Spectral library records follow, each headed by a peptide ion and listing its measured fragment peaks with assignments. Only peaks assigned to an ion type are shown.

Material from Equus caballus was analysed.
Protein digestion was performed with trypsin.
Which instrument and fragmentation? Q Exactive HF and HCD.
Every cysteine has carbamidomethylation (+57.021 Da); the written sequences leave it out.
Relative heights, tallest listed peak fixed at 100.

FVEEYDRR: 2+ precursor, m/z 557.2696
    120.081,72 "immonium F"
    175.119,84 "y1"
    219.149,100 "a2"
    247.144,39 "b2"
    305.159,13 "y4^2"
    313.209,15 "y2-18"
    314.192,8 "y2-17"
    331.220,69 "y2"
    369.680,21 "y5^2"
    376.189,14 "b3"
    434.201,17 "y6^2"
    483.735,22 "y7^2"
    505.228,10 "b4"
    548.263,11 "parent-18^2"
    592.283,11 "y4-17"
    721.327,17 "y5-17"
    783.316,11 "b6"
    849.381,14 "y6-18"
    850.370,55 "y6-17"
    867.394,17 "y6"
    939.425,9 "b7"
    949.435,11 "y7-17"
Certainty: 99%

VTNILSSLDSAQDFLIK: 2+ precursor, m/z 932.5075
    173.128,6 "a2"
    183.113,8 "b2-18"
    200.139,24 "NI-28 internal"
    201.123,10 "b2"
    216.098,18 "TN internal"
    228.134,18 "NI internal"
    260.197,9 "y2"
    297.156,46 "b3-18"
    315.166,65 "b3"
    329.182,21 "TNI internal"
    341.218,7 "NIL internal"
    373.281,5 "y3"
    400.256,44 "a4"
    428.250,45 "b4"
    442.265,12 "TNIL internal"
    513.342,7 "a5"
    520.349,19 "y4"
    541.335,11 "b5"
    610.358,5 "b6-18"
    635.377,13 "y5"
    763.434,12 "y6"
    834.472,8 "y7"
    921.503,24 "y8"
    1036.530,40 "y9"
    1149.613,19 "y10"
    1236.648,37 "y11"
    1305.674,8 "y12-18"
    1306.662,5 "y12-17"
    1323.679,100 "y12"
    1436.765,68 "y13"
    1549.855,6 "y14"
Certainty: 99%